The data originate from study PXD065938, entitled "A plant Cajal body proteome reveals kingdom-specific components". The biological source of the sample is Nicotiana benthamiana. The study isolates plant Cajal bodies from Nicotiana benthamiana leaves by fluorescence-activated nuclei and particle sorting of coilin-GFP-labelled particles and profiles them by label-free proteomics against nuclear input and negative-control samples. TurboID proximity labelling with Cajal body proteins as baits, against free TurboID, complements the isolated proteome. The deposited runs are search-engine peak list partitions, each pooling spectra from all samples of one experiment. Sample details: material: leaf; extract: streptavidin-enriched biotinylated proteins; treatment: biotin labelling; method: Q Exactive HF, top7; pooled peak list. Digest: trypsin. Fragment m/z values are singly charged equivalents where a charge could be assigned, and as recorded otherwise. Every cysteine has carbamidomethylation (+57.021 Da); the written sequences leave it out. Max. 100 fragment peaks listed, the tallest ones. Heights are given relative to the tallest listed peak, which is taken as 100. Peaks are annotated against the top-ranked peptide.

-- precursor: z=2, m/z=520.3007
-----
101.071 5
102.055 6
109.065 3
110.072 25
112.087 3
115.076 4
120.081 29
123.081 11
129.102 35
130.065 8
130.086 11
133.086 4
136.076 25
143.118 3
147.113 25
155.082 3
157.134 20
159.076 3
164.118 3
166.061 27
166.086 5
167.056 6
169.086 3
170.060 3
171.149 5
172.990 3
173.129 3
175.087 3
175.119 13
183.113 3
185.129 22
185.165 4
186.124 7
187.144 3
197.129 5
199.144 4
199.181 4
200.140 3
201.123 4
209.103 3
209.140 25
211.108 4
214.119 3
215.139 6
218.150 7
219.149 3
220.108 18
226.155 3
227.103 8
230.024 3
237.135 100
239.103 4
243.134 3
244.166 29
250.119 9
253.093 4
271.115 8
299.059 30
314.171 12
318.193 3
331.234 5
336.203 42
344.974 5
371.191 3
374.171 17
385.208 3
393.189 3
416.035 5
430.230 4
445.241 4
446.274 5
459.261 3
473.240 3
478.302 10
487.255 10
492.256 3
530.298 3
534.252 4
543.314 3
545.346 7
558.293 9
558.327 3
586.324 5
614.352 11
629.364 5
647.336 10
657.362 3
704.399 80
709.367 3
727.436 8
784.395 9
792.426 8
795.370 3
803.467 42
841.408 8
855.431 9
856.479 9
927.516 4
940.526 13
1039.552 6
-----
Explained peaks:
* 147.113 = y1
* 218.150 = y2
* 331.234 = y3
* 478.302 = y4
* 704.399 = y6
* 803.467 = y7
* 940.526 = y8
* 237.135 = b2
* 336.203 = b3
* 709.367 = b6
* 129.102 = y1-H2O
* 130.086 = y1-NH3
* 200.140 = y2-H2O
* 201.123 = y2-NH3
* 318.193 = b3-H2O
* 209.140 = a2
* 157.134 = int(LA-CO)
* 185.129 = int(LA)
* 197.129 = int(VP)
* 227.103 = int(PE)
* 374.171 = int(PEF)
* 473.240 = int(VPEF)
* 487.255 = int(PEFL)
* 558.293 = int(PEFLA)
* 102.055 = imm(E)
* 110.072 = imm(H)
* 120.081 = imm(F)
Plausible peptides:
1) VHVPEFLAK, very high
Chemical formula: C50H78N12O12 | Monoisotopic mass: 1038.5862 Da | Matched intensity: 55% | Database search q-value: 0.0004 | Precursor neutral mass: 1038.587 Da | Order not fixed by the main ion series: P4-E5